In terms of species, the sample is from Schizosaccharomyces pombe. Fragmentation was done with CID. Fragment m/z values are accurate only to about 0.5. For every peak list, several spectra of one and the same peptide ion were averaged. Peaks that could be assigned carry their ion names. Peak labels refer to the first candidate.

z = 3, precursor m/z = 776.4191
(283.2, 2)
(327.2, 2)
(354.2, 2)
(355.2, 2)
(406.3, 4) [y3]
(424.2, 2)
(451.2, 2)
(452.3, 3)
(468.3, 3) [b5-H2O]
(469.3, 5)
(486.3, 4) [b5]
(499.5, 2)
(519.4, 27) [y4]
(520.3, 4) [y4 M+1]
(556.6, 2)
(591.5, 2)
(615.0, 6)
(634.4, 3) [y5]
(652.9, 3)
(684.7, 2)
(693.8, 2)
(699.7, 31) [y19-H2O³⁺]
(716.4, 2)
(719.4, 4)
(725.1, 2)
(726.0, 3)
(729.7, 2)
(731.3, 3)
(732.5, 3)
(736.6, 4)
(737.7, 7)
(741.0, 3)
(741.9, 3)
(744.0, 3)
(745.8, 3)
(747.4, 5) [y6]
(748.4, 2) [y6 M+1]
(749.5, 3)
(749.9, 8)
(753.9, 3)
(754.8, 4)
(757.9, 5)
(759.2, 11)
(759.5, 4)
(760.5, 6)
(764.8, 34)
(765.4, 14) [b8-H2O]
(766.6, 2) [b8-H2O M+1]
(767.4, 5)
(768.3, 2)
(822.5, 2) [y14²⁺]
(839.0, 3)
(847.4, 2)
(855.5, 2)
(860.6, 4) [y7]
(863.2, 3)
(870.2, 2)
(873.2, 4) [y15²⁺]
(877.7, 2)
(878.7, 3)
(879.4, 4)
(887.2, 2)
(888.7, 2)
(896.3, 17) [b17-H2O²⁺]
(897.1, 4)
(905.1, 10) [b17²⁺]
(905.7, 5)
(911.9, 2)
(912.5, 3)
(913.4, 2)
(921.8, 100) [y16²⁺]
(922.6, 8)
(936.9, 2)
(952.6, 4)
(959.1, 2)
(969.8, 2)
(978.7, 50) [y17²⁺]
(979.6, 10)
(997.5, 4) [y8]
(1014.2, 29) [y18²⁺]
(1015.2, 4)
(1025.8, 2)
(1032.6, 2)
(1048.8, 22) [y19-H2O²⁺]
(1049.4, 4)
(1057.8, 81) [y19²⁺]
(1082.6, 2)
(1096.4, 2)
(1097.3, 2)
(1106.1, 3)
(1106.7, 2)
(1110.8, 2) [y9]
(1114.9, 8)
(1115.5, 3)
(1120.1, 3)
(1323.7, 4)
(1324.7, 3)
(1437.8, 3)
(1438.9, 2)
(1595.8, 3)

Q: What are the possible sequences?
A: VNSANPTVSYLALHLLDIC(cam)VK
Probability correct: 99%